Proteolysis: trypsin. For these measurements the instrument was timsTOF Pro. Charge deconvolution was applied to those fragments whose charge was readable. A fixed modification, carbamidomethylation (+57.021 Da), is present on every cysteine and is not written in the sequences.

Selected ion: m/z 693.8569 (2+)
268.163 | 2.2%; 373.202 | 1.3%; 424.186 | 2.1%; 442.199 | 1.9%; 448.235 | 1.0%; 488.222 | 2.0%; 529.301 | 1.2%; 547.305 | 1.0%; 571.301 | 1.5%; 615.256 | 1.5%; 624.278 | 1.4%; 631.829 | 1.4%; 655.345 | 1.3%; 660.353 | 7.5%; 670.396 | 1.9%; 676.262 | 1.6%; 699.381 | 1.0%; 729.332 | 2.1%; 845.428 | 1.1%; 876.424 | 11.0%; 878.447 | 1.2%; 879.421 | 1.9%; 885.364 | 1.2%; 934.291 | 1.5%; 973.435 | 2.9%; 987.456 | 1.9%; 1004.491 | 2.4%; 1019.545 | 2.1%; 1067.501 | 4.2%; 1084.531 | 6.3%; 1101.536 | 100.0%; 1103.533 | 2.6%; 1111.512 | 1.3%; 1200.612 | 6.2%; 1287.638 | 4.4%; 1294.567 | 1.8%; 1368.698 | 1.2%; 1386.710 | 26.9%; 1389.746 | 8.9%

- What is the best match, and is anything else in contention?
  VSVPQTDMRPEK
Reliability: 99%

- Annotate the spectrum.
  1101.536 = y9; 1386.710 = prec; 876.424 = y7; 660.353 = y5; 1084.531 = y9-NH3; 1200.612 = y10; 1287.638 = y11; 1004.491 = y8; 268.163 = b3-H2O; 729.332 = PQTDMR internal; 987.456 = y8-NH3; 373.202 = y3; 529.301 = y4

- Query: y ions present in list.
  y3, y4, y5, y7, y8, y9, y10 and y11.